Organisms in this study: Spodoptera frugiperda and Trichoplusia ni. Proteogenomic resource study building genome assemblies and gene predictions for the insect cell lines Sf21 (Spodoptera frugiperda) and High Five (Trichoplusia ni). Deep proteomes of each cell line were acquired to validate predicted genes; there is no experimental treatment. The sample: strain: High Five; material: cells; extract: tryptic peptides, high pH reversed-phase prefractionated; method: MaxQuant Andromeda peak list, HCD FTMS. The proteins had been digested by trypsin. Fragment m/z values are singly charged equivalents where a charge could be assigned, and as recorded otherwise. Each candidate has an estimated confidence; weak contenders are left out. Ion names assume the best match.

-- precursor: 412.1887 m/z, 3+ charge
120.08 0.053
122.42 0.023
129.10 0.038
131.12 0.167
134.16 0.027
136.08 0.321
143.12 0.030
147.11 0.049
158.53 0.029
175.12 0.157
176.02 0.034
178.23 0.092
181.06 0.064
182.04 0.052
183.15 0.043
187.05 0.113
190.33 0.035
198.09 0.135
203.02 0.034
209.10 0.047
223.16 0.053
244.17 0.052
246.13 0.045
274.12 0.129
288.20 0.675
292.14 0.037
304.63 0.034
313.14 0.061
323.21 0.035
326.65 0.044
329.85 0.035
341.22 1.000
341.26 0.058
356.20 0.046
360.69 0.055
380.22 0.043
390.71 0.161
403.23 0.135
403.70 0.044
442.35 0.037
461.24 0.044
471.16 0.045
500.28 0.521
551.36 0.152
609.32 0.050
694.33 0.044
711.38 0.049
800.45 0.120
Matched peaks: 175.12 [y1], 288.20 [y2], 403.23 [y3], 500.28 [y4], 471.16 [b4], 136.08 [Y immonium]
Ranking:
#1 DM(+15.99)AHTYPDLR: near certain, 99%
Molecular formula: C52H79N15O18S; Bonds covered: 5 of 9; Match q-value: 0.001; Measured neutral mass: 1233.544 Da; Residues whose order the peaks leave open: D1-H4, T5-Y6